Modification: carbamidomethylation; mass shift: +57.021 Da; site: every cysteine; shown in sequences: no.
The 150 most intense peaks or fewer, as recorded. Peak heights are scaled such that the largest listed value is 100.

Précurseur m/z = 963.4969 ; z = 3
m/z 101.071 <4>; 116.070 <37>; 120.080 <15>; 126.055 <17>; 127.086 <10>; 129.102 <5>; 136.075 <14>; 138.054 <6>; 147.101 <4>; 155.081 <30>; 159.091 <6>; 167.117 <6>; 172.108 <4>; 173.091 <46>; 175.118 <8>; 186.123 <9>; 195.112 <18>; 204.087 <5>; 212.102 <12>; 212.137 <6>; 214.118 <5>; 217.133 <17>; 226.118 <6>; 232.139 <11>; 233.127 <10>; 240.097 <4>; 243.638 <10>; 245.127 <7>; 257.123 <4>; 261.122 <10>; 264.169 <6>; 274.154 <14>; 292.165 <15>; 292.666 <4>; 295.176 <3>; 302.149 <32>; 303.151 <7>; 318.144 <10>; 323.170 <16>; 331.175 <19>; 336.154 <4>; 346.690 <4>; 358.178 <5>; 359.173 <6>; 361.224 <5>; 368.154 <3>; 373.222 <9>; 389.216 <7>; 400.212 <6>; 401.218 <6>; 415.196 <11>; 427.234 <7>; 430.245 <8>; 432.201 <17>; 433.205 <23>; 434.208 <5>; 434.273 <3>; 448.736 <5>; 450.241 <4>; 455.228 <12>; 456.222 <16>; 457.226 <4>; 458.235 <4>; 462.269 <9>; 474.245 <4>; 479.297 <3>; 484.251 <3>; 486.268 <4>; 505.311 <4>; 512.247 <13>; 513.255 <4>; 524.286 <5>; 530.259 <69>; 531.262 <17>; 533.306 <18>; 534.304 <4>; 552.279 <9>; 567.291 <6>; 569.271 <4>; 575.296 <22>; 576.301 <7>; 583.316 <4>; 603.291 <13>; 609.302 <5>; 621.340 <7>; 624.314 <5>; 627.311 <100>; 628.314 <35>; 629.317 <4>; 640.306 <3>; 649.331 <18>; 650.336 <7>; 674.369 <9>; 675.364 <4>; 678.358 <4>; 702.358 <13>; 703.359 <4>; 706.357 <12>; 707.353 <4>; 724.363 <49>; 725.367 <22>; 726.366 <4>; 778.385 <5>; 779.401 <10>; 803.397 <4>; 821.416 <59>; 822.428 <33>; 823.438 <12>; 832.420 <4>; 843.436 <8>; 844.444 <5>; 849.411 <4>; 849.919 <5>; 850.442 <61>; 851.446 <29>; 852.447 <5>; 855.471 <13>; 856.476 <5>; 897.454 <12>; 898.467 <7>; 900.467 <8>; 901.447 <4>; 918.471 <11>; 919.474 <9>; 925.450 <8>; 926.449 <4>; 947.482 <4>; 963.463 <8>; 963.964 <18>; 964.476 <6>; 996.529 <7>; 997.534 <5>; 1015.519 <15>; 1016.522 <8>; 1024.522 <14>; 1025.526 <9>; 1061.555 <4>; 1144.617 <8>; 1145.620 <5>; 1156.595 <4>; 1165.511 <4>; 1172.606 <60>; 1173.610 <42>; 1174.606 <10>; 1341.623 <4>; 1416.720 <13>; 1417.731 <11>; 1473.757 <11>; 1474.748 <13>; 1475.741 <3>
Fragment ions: 116.070 -> y1+ +P, 173.091 -> y2+ +G, 336.154 -> y3+ +Y, 433.205 -> y4+ +P, 530.259 -> y5+ +P, 627.311 -> y6+ +P, 724.363 -> y7+ +P, 821.416 -> y8+ +P, 918.471 -> y9+ +P, 1015.519 -> y10+ +P, 155.081 -> b2+ +GP, 318.144 -> b3+ +Y, 415.196 -> b4+ +P, 512.247 -> b5+ +P, 569.271 -> b6+ +G, 779.401 -> b8+ +PL, 850.442 -> b9+ +A, 1172.606 -> b12+ +PPQ, 1416.720 -> b14+ +PF, 1473.757 -> b15+ +G, 127.086 -> a2+, 484.251 -> a5+, 1144.617 -> a12+, 167.117 -> internal-PP-CO, 195.112 -> internal-PP, 212.102 -> internal-GPG, 217.133 -> internal-PF-CO, 226.118 -> internal-PQ, 233.127 -> internal-PY-CO, 245.127 -> internal-PF, 261.122 -> internal-PY, 292.165 -> internal-PPP, 302.149 -> internal-PFG, 323.170 -> internal-PPQ, 359.173 -> internal-FGPG, 389.216 -> internal-PPPP, 401.218 -> internal-PGFV, 455.228 -> internal-PYPP, 456.222 -> internal-PFGPG, 462.269 -> internal-PPGPL, 486.268 -> internal-PPPPP, 533.306 -> internal-PPGPLA, 552.279 -> internal-PPPPY, 567.291 -> internal-PPQPF, 603.291 -> internal-PFGPGF, 609.302 -> internal-PYPPGP, 624.314 -> internal-PPQPFG, 649.331 -> internal-PPPPPY, 101.071 -> immonium Q, 120.080 -> immonium F, 136.075 -> immonium Y, 303.151 -> internal-PFG isotope, 434.208 -> y4+ isotope, 457.226 -> internal-PFGPG isotope, 513.255 -> b5+ isotope, 531.262 -> y5+ isotope, 628.314 -> y6+ isotope, 629.317 -> y6+ 2nd isotope, 650.336 -> internal-PPPPPY isotope, 725.367 -> y7+ isotope, 726.366 -> y7+ 2nd isotope, 851.446 -> b9+ isotope, 852.447 -> b9+ 2nd isotope, 919.474 -> y9+ isotope, 1016.522 -> y10+ isotope, 1145.620 -> a12+ isotope, 1173.610 -> b12+ isotope, 1174.606 -> b12+ 2nd isotope, 1417.731 -> b14+ isotope, 1474.748 -> b15+ isotope, 1475.741 -> b15+ 2nd isotope
Peptide: GPYPPGPLAPPQPFGPGFVPPPPPPPYGP
How sure: almost certain
Modifications: none
Error: -1.7 ppm
Bond coverage: 20 of 28
Protein: Submaxillary gland androgen-regulated protein 3B (SMR3B, P02814)
Neutral mass: 2887.469 Da
Order not fixed by the main ion series: G1-P2, P7-L8, P10-Q12, P13-F14, P16-V19

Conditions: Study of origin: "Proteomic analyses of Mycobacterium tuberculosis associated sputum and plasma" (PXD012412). Organisms in this study: Mycobacterium tuberculosis and Homo sapiens. Enzyme: trypsin. Recorded with HCD fragmentation (instrument: Q Exactive).